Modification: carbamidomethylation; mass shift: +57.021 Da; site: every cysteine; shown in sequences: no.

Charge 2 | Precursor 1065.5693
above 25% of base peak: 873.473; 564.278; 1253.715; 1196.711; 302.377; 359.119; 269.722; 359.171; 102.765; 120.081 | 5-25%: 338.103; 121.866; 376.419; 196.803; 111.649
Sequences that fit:
1. VMQEEIFGPLLPVIPYER - 90%
PTMs: none
Formula: C100H156N22O27S
Monoisotopic mass: 2129.1231 Da
Precursor error: +0.4 ppm
Backbone bonds with an ion: 5 of 17
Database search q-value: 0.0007
Peak labels: 120.081 = immonium F | 359.171 = b3 | 564.278 = y4 | 873.473 = y7 | 1196.711 = y10 | 1253.715 = y11

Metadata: Enzymatic digestion was performed using trypsin. The measurements were made on Orbitrap Fusion. Peaks come from MaxQuant's processed lists, in which most multiply charged fragments are given as 1+.